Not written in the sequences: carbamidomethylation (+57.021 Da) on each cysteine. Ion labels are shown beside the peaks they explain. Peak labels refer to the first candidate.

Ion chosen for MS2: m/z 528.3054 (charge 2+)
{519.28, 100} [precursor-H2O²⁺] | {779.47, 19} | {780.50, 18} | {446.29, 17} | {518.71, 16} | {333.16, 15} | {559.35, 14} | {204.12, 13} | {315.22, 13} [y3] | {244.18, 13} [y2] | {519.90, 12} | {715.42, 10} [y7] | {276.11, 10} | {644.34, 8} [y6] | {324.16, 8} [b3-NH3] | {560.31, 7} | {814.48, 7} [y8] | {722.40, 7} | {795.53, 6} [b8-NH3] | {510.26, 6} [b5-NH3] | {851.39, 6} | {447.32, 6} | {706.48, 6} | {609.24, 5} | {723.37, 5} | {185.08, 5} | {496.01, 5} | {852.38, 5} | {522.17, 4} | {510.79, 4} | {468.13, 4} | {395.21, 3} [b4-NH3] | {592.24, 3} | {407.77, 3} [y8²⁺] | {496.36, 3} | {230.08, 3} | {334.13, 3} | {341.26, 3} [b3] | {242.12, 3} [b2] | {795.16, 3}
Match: QLVADTIAPK - secure, 99%
Chemical formula: C47H82N12O15 | Monoisotopic mass: 1054.6023 Da | Explained intensity: 46% | Protein's organism: Prymnesium parvum | Measured neutral mass: 1054.596 Da

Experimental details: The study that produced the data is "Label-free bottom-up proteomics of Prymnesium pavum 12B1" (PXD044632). Biological source: Prymnesium parvum. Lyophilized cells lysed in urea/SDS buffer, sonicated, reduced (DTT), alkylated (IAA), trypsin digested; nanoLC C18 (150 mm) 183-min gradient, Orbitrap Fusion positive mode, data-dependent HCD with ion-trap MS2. Experimental condition: strain: 12B1; material: lyophilized cell pellet; extract: tryptic peptides (urea/SDS lysate). For digestion, trypsin was used. Instrument: Orbitrap Fusion (fragmentation by CID). Expect fragment mass errors of up to 0.5 m/z.